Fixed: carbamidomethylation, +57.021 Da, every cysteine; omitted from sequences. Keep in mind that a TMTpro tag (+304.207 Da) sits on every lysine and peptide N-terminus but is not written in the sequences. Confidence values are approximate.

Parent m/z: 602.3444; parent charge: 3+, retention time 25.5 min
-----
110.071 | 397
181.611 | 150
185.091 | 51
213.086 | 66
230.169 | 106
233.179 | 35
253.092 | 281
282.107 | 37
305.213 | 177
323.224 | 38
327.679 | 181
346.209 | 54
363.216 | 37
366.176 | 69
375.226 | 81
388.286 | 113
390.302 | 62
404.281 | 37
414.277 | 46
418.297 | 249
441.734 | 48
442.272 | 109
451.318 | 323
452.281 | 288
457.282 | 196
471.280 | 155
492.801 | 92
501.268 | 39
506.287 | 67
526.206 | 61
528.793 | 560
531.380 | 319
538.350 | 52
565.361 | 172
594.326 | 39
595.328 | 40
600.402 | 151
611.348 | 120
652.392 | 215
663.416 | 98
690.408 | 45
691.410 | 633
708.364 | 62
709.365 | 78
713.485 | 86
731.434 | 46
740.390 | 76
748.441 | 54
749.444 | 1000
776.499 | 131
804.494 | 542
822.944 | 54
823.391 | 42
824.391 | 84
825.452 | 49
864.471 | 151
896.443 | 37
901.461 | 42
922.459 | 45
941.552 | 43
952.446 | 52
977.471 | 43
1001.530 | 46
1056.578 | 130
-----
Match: LLCLHDPSNK (0.99)
Modifications: only the fixed ones; Molecular formula: C67[13C]14H135N17[15N]4O22S; Theoretical neutral mass: 1804.0162 Da; Share of listed intensity explained: 68%; Bonds covered: 9 of 9; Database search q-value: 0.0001; Protein: Lysine-specific demethylase 3B (KDM3B, Q7LBC6); Residues: 1390-1399
Ions assigned: 110.07 imm H, 185.09 internal PS, 213.09 internal DP, 253.09 internal HD, 305.21 tag ion, 366.18 internal LHD, 375.23 y(4)^2, 390.30 a(1), 418.30 b(1), 451.32 y(1), 471.28 b(5)^2, 501.27 y(6)^2, 526.21 internal CLHD, 528.79 b(6)^2, 531.38 b(2), 565.36 y(2), 652.39 y(3), 663.42 a(3), 691.41 b(3), 731.43 y(4)-H2O, 749.44 y(4), 776.50 a(4), 804.49 b(4), 864.47 y(5), 941.55 b(5), 1001.53 y(6), 1056.58 b(6)

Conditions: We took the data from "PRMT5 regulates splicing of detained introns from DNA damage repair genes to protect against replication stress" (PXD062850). Species of origin: Homo sapiens. Digest: trypsin. The peptide ions were fragmented by HCD; the mass spectrometer was Orbitrap Eclipse.